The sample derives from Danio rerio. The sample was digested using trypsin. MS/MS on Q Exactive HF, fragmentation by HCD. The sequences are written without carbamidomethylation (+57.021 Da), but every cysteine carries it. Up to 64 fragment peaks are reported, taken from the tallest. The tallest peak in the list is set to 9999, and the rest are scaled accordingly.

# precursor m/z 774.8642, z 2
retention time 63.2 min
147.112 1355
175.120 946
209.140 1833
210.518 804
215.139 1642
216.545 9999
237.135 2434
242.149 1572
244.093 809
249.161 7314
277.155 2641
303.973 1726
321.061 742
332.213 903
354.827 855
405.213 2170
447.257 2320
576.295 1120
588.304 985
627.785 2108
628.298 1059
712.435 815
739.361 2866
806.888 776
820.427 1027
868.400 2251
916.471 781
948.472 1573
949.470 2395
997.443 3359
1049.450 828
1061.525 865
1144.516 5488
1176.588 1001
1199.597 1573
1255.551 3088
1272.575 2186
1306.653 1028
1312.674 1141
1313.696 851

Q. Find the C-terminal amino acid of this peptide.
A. Lysine, i.e. K.

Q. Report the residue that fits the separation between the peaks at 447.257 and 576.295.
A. Between the peaks lies a gap of 129.038, matching glutamate (E), for which the residue mass is 129.043.

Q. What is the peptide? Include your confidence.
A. YLQFEEYESNVK (confidence 99%)

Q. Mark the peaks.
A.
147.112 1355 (y1+)
175.120 946 (?)
209.140 1833 (?)
210.518 804 (?)
215.139 1642 (?)
216.545 9999 (?)
237.135 2434 (?)
242.149 1572 (int. LQ)
244.093 809 (?)
249.161 7314 (a2+)
277.155 2641 (b2+)
303.973 1726 (?)
321.061 742 (?)
332.213 903 (?)
354.827 855 (?)
405.213 2170 (b3+)
447.257 2320 (y4+)
576.295 1120 (y5+)
588.304 985 (?)
627.785 2108 (y10-H2O++)
628.298 1059 (?)
712.435 815 (?)
739.361 2866 (y6+)
806.888 776 (?)
820.427 1027 (?)
868.400 2251 (y7+)
916.471 781 (?)
948.472 1573 (?)
949.470 2395 (?)
997.443 3359 (y8+)
1049.450 828 (?)
1061.525 865 (?)
1144.516 5488 (y9+)
1176.588 1001 (?)
1199.597 1573 (?)
1255.551 3088 (y10-NH3+)
1272.575 2186 (y10+)
1306.653 1028 (?)
1312.674 1141 (?)
1313.696 851 (?)

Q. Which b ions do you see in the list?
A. b2 and b3.